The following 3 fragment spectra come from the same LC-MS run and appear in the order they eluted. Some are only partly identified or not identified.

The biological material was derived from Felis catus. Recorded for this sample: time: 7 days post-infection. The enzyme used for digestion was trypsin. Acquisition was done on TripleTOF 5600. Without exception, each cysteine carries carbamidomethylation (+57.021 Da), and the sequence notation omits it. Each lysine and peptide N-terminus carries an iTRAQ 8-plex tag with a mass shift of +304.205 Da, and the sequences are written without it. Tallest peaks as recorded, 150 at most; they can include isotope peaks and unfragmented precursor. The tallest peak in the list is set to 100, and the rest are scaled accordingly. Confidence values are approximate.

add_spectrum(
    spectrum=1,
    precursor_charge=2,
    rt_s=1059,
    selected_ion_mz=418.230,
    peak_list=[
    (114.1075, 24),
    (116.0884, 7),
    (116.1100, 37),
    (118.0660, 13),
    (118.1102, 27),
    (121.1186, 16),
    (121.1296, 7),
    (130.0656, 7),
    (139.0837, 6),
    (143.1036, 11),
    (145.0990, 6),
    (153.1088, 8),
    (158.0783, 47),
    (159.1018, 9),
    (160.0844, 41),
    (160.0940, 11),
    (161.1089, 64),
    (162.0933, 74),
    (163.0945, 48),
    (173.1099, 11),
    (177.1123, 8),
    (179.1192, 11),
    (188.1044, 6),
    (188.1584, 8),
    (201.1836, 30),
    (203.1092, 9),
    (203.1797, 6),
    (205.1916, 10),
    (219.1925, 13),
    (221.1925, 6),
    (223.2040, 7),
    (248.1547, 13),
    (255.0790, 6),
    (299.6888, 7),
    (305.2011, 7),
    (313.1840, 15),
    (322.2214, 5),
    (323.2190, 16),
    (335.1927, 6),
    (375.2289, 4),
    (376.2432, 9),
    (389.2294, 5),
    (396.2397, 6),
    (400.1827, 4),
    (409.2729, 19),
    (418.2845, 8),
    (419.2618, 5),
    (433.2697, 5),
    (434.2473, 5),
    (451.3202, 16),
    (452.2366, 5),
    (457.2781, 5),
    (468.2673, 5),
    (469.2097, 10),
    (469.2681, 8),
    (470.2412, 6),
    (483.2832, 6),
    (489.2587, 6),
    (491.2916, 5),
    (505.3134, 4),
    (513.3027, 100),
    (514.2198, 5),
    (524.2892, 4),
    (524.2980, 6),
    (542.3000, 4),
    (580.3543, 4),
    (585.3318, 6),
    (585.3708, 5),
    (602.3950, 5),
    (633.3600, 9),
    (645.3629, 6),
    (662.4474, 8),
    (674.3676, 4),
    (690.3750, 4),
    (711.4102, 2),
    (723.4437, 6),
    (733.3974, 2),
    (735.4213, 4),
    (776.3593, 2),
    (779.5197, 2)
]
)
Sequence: unassigned

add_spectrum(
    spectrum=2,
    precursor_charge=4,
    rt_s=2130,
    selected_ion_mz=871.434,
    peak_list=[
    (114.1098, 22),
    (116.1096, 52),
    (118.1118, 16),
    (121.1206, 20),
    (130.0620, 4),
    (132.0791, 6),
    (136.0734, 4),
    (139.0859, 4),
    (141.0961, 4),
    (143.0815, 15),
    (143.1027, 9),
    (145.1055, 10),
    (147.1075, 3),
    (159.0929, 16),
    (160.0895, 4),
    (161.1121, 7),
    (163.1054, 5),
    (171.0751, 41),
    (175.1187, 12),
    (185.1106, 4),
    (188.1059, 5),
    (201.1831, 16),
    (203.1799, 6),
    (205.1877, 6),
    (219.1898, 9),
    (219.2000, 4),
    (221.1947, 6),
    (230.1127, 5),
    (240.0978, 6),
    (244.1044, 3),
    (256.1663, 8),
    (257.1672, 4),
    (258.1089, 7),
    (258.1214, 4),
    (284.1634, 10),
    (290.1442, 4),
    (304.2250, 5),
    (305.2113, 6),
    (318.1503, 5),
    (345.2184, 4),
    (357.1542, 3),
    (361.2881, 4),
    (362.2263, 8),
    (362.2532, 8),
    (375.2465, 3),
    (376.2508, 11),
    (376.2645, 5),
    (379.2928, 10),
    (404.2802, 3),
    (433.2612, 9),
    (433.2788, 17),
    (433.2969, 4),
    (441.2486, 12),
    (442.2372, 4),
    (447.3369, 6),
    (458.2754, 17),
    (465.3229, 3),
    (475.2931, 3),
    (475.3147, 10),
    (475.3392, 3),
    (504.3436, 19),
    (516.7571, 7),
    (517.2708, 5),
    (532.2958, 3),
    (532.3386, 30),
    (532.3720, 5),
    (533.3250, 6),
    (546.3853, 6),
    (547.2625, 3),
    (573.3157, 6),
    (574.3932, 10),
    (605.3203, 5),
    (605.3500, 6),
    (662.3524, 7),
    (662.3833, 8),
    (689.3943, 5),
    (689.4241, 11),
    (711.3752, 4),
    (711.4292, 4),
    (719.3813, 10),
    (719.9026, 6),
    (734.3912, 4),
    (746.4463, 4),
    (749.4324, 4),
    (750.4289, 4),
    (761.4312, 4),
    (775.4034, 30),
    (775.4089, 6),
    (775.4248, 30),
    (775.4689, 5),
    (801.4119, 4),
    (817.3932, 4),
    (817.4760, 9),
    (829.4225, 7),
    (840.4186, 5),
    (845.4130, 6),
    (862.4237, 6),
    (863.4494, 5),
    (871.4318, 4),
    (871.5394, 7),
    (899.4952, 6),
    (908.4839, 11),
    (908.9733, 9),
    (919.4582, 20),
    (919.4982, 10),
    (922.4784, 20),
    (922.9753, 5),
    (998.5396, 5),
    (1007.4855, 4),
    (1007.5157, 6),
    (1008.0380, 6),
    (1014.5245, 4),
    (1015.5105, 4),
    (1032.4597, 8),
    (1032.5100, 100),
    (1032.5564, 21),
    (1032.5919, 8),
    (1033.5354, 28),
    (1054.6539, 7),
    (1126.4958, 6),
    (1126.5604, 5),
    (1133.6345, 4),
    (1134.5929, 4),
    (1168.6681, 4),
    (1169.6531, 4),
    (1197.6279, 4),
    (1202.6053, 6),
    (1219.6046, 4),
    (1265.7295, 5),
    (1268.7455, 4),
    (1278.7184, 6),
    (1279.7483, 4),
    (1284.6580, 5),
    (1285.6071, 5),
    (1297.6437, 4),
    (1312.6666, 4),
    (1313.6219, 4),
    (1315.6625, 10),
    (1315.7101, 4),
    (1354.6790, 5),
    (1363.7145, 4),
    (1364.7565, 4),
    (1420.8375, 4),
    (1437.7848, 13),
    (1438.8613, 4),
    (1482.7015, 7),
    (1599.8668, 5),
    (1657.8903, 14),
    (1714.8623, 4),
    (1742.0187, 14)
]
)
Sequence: unidentified

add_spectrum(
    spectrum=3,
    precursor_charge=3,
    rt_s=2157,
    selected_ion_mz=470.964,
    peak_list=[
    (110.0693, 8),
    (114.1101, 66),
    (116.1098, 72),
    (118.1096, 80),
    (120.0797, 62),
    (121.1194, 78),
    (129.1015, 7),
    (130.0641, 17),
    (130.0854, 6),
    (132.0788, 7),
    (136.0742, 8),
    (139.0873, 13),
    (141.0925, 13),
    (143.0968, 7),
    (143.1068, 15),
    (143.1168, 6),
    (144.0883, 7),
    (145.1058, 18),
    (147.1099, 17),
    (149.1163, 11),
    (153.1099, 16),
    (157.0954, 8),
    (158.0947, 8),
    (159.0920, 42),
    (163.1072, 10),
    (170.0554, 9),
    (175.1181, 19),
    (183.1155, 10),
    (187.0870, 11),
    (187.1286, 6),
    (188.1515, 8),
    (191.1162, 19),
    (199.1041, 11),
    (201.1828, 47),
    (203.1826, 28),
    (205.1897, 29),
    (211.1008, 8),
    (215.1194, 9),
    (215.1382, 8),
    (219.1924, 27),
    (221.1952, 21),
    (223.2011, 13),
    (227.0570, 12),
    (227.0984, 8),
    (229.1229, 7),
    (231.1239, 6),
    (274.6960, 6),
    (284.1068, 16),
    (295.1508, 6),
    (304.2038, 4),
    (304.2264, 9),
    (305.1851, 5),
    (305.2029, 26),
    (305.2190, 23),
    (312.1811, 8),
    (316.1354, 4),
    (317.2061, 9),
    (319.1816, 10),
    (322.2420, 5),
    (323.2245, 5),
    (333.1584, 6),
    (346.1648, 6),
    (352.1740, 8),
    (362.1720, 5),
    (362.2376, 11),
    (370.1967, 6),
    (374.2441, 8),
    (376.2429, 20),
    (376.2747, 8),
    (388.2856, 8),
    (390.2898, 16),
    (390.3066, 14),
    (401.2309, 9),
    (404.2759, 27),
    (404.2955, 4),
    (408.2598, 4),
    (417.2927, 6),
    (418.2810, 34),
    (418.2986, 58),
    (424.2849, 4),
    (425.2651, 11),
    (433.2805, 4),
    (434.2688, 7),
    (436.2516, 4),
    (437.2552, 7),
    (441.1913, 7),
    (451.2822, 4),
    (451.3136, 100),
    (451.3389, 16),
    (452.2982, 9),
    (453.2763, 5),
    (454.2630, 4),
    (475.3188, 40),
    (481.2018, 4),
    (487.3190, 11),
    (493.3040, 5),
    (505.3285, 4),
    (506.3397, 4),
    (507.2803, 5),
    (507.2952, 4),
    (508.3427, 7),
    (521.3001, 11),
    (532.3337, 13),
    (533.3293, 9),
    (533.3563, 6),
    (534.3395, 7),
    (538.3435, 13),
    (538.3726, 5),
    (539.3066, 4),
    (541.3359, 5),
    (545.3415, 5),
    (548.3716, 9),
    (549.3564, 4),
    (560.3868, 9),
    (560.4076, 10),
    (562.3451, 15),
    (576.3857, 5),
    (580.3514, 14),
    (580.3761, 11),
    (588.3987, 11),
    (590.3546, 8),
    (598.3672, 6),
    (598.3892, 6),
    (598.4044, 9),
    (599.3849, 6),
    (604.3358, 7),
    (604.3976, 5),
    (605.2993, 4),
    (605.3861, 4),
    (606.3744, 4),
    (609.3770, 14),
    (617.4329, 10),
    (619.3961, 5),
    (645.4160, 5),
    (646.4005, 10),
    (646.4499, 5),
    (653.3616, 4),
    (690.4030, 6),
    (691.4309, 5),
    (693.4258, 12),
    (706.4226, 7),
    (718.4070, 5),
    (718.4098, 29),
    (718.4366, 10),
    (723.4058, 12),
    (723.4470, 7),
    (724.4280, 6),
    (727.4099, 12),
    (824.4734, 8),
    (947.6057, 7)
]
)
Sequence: LGSVGLEK
Chance of being right: 0.70
Annotated peaks: 114.1101 tag reporter | 116.1098 tag reporter | 118.1096 tag reporter | 121.1194 tag reporter | 390.3066 a1 | 418.2986 b1 | 425.2651 y5++ | 451.3136 y1 | 475.3188 b2 | 562.3451 b3 | 580.3514 y2 | 693.4258 y3 | 718.4366 b5